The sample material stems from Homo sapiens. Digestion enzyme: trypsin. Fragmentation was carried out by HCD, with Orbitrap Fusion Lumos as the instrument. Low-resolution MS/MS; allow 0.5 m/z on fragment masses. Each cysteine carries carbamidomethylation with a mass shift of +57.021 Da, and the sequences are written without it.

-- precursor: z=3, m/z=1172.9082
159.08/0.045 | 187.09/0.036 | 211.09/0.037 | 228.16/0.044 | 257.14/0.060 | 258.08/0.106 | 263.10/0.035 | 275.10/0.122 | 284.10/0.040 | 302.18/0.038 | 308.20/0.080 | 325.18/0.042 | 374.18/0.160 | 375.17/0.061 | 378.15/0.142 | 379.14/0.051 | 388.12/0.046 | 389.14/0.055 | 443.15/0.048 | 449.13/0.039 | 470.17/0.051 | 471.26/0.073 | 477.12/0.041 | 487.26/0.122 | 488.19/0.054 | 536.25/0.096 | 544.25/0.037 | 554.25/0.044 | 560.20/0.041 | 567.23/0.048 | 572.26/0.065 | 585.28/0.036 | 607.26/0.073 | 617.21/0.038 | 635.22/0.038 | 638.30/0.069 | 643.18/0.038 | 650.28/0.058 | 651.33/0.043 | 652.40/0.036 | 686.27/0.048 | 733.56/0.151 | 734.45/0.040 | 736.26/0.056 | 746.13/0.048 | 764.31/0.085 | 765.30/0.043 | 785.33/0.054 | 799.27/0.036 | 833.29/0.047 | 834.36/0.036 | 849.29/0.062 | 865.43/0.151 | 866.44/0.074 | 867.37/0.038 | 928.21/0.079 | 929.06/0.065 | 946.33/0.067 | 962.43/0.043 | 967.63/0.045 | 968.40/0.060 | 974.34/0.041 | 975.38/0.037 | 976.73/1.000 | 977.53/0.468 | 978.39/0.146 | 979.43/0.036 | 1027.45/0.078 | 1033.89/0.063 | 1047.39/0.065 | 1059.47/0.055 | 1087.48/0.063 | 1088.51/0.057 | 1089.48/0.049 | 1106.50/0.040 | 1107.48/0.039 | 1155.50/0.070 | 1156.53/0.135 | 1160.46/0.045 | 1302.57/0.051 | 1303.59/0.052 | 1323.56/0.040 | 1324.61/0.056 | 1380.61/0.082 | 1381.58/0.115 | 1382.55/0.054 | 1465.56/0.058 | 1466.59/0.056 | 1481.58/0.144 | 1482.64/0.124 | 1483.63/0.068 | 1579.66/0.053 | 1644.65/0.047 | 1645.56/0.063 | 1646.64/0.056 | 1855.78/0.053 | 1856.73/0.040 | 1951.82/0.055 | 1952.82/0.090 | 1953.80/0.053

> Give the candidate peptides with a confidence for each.
FDDVSAESITLSWNPPLYTGGCQITNYIVQK
ID confidence: confident
Next best: nothing close

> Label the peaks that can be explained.
159.08: W immonium; 257.14: y2-H2O; 258.08: y2-NH3; 263.10: b2; 275.10: y2; 374.18: y3; 378.15: b3; 379.14: b3 13C; 449.13: a4; 477.12: b4; 487.26: y4; 488.19: y4 13C; 536.25: a5; 617.21: b6-H2O; 635.22: b6; 650.28: y5; 736.26: a7; 764.31: y6 or b7; 833.29: b8-H2O; 865.43: y7; 866.44: y7 13C; 946.33: b9-H2O; 976.73: y17(2+); 1047.39: b10-H2O; 1106.50: y9; 1160.46: b11-H2O; 1323.56: y11; 1380.61: y12; 1481.58: y13; 1482.64: y13 13C; 1855.78: b17-NH3; 1856.73: b17-NH3 13C

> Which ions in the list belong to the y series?
y2, y3, y4, y5, y7, y9, y11, y12, y13 and y17.